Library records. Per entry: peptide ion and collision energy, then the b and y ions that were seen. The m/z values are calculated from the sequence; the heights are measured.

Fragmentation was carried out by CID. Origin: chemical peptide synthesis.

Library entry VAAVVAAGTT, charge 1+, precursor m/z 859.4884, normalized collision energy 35
341.218, 13 "b4"
420.209, 13 "y5"
440.287, 10 "b5"
511.324, 36 "b6"
519.277, 9 "y6"
582.361, 59 "b7"
618.346, 4 "y7"
639.382, 62 "b8"
689.383, 4 "y8"
740.430, 100 "b9"
760.420, 16 "y9"

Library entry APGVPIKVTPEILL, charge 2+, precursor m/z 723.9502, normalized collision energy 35
226.119, 3 "b3"
245.186, 4 "y2"
325.187, 27 "b4"
535.324, 4 "b6"
545.319, 5 "b11^2"
561.860, 2 "y10^2"
584.365, 13 "y5"
601.861, 55 "b12^2"
611.394, 1 "y11^2"
658.403, 100 "b13^2"
663.419, 2 "b7"
685.413, 4 "y6"
688.432, 2 "y13^2"
762.487, 5 "b8"
863.535, 17 "b9"
912.576, 2 "y8"
1089.630, 7 "b11"
1122.713, 71 "y10"
1202.714, 21 "b12"
1278.803, 2 "y12"

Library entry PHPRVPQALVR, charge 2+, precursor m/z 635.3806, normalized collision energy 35
235.119, 38 "b2"
274.187, 1 "y2"
332.172, 3 "b3"
387.271, 2 "y3"
442.248, 7 "b8^2"
458.309, 2 "y4"
469.798, 2 "y8^2"
488.273, 8 "b4"
498.791, 16 "b9^2"
518.325, 100 "y9^2"
548.325, 9 "b10^2"
586.367, 13 "y5"
587.341, 14 "b5"
683.420, 24 "y6"
684.394, 9 "b6"
782.488, 21 "y7"
812.453, 3 "b7"
883.490, 6 "b8"
996.574, 10 "b9"
1035.642, 8 "y9"
1095.642, 29 "b10"

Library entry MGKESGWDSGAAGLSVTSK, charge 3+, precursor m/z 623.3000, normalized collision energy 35
234.145, 3 "y2"
261.150, 3 "y5^2"
317.164, 2 "b3"
317.692, 2 "y6^2"
335.193, 8 "y3"
346.203, 2 "y7^2"
381.721, 5 "y8^2"
388.673, 3 "b7^2"
417.240, 3 "y9^2"
434.261, 13 "y4"
445.751, 4 "y10^2"
446.207, 21 "b4"
489.703, 12 "b9^2"
518.214, 10 "b10^2"
521.293, 35 "y5"
533.239, 9 "b5"
546.780, 6 "y12^2"
553.732, 21 "b11^2"
589.251, 59 "b12^2"
590.260, 18 "b6"
617.761, 4 "b13^2"
634.377, 20 "y6"
639.820, 2 "y13^2"
668.331, 4 "y14^2"
674.304, 22 "b14^2"
691.398, 100 "y7"
711.847, 5 "y15^2"
717.820, 13 "b15^2"
762.436, 58 "y8"
767.354, 12 "b16^2"
776.340, 16 "b7"
817.878, 8 "b17^2"
833.473, 15 "y9"
840.415, 4 "y17^2"
861.394, 9 "b18^2"
868.926, 7 "y18^2"
890.494, 15 "y10"
891.367, 16 "b8"
977.526, 6 "y11"
978.399, 9 "b9"
1035.420, 2 "b10"
1092.553, 1 "y12"
1106.457, 4 "b11"

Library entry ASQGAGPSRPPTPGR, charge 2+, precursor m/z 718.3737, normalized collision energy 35
329.193, 14 "y3"
344.156, 3 "b4"
415.194, 2 "b5"
430.241, 2 "y4"
455.230, 3 "b10^2"
482.770, 5 "y9^2"
511.281, 9 "y10^2"
527.294, 3 "y5"
546.799, 3 "y11^2"
575.310, 9 "y12^2"
624.346, 100 "y6"
631.318, 3 "b14^2"
639.339, 9 "y13^2"
656.300, 3 "b8"
682.855, 5 "y14^2"
812.401, 67 "b9"
909.454, 2 "b10"
964.532, 3 "y9"
1107.554, 22 "b12"
1261.628, 12 "b14"

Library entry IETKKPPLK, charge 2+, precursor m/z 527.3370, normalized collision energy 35
227.655, 2 "y4^2"
243.134, 13 "b2"
300.689, 2 "b5^2"
344.182, 5 "b3"
349.216, 1 "b6^2"
357.250, 2 "y3"
397.742, 30 "b7^2"
406.274, 100 "y7^2"
454.302, 40 "y4"
470.795, 16 "y8^2"
472.277, 4 "b4"
582.397, 21 "y5"
600.372, 9 "b5"
697.424, 4 "b6"
710.492, 10 "y6"
794.477, 6 "b7"
811.540, 41 "y7"
907.561, 12 "b8"

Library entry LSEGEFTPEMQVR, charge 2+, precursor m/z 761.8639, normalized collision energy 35
274.187, 6 "y2"
330.166, 2 "b3"
380.195, 1 "y6^2"
387.187, 2 "b4"
402.246, 11 "y3"
430.718, 1 "y7^2"
504.253, 2 "y8^2"
516.230, 17 "b5"
533.286, 76 "y4"
568.774, 2 "y9^2"
597.285, 3 "y10^2"
662.329, 24 "y5"
663.298, 20 "b6"
705.322, 13 "y12^2"
860.429, 100 "y7"
861.399, 26 "b8"
990.441, 7 "b9"
1007.498, 90 "y8"
1121.482, 6 "b10"
1136.541, 11 "y9"
1193.562, 21 "y10"
1249.541, 5 "b11"
1322.604, 2 "y11"
1348.609, 8 "b12"